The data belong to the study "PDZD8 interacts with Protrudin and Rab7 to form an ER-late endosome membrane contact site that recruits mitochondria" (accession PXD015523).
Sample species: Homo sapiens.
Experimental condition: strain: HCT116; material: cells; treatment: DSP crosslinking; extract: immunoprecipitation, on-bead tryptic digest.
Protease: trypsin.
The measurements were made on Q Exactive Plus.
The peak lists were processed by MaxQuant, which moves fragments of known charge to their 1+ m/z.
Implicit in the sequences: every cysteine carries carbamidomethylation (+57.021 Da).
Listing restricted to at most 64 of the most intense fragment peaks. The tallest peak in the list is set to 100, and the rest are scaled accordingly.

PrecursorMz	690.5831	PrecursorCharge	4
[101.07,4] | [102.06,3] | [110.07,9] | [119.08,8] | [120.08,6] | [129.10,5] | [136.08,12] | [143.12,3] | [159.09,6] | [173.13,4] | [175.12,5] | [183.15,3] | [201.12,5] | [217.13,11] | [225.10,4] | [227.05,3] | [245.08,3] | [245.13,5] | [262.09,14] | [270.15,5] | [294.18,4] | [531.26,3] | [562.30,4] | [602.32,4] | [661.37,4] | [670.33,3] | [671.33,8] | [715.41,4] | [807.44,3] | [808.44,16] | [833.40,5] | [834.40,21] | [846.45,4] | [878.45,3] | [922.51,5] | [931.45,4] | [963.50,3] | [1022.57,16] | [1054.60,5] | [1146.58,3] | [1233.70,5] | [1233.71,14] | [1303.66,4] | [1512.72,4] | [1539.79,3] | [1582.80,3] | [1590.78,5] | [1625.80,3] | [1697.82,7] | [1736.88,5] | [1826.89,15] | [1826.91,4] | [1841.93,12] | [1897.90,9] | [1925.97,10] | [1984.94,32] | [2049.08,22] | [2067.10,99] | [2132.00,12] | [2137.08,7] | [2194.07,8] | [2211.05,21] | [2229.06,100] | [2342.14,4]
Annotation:
| m/z | ion |
|---|---|
| 2229.06 | y19 |
| 1984.94 | y17 |
| 2211.05 | y19-18 |
| 262.09 | b2 |
| 136.08 | immonium Y |
| 2132.00 | y18 |
| 1897.90 | y16 |
| 110.07 | immonium H |
| 1697.82 | y14 |
| 120.08 | immonium F |
| 175.12 | y1 |
| 101.07 | immonium Q |
| 2342.14 | y20 |
| 1582.80 | y13 |
| 102.06 | immonium E |
| 531.26 | b5 |
Proposed peptide: TCVGLPFSAEDSAHIQDHYTLLER
ID confidence: highly likely, 90%
Calculated mass: 2758.3021 Da
Explained intensity: 38%
Bonds covered: 9 of 23
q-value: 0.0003
Protein: Spermatogenesis-defective protein 39 homolog (VIPAS39, Q9H9C1)
Location: 276-299
Protein's organism: Homo sapiens
Measured neutral mass: 2758.303 Da
Order not fixed by the main ion series: T1-C2, V3-G4, A9-E10, S12-E23